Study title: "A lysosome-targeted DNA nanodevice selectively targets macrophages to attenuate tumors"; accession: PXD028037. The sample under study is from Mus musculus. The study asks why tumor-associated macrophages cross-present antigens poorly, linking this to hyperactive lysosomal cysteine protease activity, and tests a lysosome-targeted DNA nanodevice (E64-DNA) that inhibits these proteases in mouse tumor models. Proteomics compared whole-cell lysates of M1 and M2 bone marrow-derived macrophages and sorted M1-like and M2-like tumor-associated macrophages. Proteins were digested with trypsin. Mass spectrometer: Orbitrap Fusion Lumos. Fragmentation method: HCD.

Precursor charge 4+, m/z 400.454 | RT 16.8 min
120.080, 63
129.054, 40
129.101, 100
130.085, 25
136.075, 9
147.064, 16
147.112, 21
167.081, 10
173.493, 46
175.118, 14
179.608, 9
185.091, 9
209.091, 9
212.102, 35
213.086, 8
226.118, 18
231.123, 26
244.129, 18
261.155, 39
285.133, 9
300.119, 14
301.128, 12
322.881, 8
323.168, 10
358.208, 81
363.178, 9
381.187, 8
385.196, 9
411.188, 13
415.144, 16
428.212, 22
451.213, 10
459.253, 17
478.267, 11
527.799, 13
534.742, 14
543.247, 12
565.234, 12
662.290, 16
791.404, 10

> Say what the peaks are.
y1 (147.112), y2 (261.155), y3 (358.208), y3²⁺ (179.608), y4 (459.253), y7 (791.404), b4 (428.212), b5 (543.247), y1-H2O (129.101), y1-NH3 (130.085), y2-NH3 (244.129), b4-NH3 (411.188), int. PSD (300.119), int. DKH (381.187), int. PSDD (415.144), F immonium (120.080)

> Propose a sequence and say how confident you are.
KPSDDKHFGQTPNK (confidence 99%)

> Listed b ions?
b4 and b5.

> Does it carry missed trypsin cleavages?
Uncut after K6; total 1.

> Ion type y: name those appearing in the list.
y1, y2, y3, y4 and y7.

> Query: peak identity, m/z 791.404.
At m/z 791.404 the ion is y7, which denotes the last 7 residues (FGQTPNK), charge 1+.